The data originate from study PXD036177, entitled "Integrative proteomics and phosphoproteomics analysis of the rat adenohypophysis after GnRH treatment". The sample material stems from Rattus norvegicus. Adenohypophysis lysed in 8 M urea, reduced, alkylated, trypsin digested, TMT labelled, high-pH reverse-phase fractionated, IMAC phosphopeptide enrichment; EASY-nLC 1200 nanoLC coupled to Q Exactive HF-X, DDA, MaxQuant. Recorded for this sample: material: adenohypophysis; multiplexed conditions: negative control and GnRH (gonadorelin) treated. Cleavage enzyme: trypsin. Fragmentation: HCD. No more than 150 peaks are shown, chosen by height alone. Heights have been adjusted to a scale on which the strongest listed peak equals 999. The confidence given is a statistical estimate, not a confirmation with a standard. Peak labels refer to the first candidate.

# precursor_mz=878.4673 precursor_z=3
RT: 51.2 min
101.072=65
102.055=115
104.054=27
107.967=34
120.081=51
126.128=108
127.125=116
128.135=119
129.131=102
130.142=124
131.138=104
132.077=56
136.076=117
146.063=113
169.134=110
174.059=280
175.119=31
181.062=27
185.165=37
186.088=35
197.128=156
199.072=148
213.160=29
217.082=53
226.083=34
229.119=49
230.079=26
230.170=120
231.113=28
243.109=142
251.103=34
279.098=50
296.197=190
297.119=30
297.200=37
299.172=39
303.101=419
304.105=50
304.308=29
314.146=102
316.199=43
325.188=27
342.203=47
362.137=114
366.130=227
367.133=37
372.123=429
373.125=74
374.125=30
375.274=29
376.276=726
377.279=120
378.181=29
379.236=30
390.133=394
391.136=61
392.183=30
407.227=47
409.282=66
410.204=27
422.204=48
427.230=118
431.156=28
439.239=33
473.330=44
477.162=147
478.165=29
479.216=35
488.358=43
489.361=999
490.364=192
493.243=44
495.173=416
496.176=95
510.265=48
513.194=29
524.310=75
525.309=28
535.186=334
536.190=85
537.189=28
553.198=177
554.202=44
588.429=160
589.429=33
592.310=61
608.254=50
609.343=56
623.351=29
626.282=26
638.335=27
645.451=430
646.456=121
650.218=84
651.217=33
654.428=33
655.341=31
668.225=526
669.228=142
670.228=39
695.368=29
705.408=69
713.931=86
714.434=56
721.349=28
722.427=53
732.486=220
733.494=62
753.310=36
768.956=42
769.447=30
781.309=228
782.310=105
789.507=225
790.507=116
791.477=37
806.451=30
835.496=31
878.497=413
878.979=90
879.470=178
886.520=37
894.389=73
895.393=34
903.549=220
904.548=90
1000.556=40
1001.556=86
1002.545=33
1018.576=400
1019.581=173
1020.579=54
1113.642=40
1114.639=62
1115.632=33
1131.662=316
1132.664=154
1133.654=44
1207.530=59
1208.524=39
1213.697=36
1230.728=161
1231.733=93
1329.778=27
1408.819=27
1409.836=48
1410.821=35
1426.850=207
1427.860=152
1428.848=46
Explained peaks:
  101.072 Q immonium
  102.055 E immonium
  104.054 M immonium
  126.128 reporter
  127.125 reporter
  128.135 reporter
  129.131 reporter
  130.142 reporter
  131.138 reporter
  136.076 Y immonium
  146.063 a1
  169.134 PV-CO internal
  174.059 b1
  185.165 VI-CO internal
  186.088 AN internal
  197.128 PV internal
  199.072 ES-H2O internal
  213.160 VI internal
  217.082 ES internal
  229.119 DI internal
  230.079 DN internal
  230.170 whole tag
  243.109 NQ internal
  251.103 SY internal
  279.098 YD internal
  296.197 PVV internal
  297.200 PVV internal isotope
  299.172 IAN internal
  303.101 b2
  304.105 b2 isotope
  314.146 ANQ internal
  325.188 QPV internal
  342.203 DII internal
  362.137 a3
  366.130 SYD internal
  367.133 SYD internal isotope
  372.123 b3-H2O
  373.125 b3-H2O isotope
  374.125 b3-H2O 2nd isotope
  376.276 y1
  377.279 y1 isotope
  390.133 b3
  391.136 b3 isotope
  392.183 YDI internal
  409.282 PVVI internal
  427.230 IANQ internal
  479.216 SYDI internal
  489.361 y2
  490.364 y2 isotope
  495.173 ESYD internal
  496.176 ESYD internal isotope
  524.310 PVVID internal
  525.309 PVVID internal isotope
  535.186 b4-H2O
  536.190 b4-H2O isotope
  537.189 b4-H2O 2nd isotope
  553.198 b4
  554.202 b4 isotope
  588.429 y3
  589.429 y3 isotope
  645.451 y4
  646.456 y4 isotope
  650.218 b5-H2O
  651.217 b5-H2O isotope
  668.225 b5
  669.228 b5 isotope
  670.228 b5 2nd isotope
  713.931 y12^2
  714.434 y12^2 isotope
  732.486 y5
  733.494 y5 isotope
  753.310 a6
  768.956 y13-H2O^2
  769.447 y13-NH3^2
  781.309 b6
  782.310 b6 isotope
  789.507 y6
  790.507 y6 isotope
  886.520 y7-NH3
  894.389 b7
  895.393 b7 isotope
  903.549 y7
  904.548 y7 isotope
  1000.556 y8-H2O
  1001.556 y8-NH3
  1018.576 y8
  1019.581 y8 isotope
  1020.579 y8 2nd isotope
  1113.642 y9-H2O
  1114.639 y9-NH3
  1131.662 y9
  1132.664 y9 isotope
  1207.530 b10
  1208.524 b10 isotope
  1213.697 y10-NH3
  1230.728 y10
  1231.733 y10 isotope
  1426.850 y12
  1427.860 y12 isotope
Ranking:
- [Acetyl]-MESYDIIANQPVVIDNGSGVIK[TMT6plex] (99%)
Modified residues: acetylation on the N-terminus and a TMT 6/10/11-plex tag on K22; Error: +6.8 ppm; Matched intensity: 84%; Residues whose order the peaks leave open: A8-Q10, P11-V12